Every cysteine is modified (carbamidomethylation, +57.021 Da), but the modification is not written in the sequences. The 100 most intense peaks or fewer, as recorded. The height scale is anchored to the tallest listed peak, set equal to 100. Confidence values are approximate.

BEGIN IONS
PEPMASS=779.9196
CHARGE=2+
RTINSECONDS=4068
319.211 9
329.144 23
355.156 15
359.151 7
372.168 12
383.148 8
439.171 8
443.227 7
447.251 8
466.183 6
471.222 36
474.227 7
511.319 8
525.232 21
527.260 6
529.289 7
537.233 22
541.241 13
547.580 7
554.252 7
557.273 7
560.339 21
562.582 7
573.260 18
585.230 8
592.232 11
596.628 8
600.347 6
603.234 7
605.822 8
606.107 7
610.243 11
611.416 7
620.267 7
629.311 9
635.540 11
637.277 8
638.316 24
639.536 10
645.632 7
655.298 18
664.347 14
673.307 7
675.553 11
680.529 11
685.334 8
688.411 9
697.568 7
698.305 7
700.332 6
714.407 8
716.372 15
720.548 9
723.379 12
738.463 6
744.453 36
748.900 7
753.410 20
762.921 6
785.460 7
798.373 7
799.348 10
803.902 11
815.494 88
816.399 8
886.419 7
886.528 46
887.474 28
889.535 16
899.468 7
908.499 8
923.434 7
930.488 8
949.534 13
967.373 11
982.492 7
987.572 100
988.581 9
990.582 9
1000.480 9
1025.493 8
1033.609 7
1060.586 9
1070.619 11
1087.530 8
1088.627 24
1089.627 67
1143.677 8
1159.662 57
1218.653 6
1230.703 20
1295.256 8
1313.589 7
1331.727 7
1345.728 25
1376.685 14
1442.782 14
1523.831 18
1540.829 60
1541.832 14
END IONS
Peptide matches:
  VNDAATTAAAIIAASAK (very strong)
Mods: none
Monoisotopic mass: 1557.8362 Da
Error: -7.4 ppm
Matched intensity: 39%
Bonds covered: 11 of 16
Measured neutral mass: 1557.825 Da
Order not fixed by the main ion series: V1-N2, A13-K17
Peak identities: 329.144: b3; 383.148: b4-NH3; 447.251: y5; 471.222: b5; 554.252: b6-H2O; 560.339: y6; 655.298: b7-H2O; 673.307: b7; 744.453: y8; 798.373: b9-NH3; 815.494: y9; 886.419: b10; 886.528: y10; 982.492: b11-NH3; 987.572: y11; 988.581: y11 M+1; 1070.619: y12-H2O; 1088.627: y12; 1159.662: y13; 1230.703: y14; 1345.728: y15

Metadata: Enzymatic digestion was performed using trypsin. Spectra were acquired on timsTOF Pro.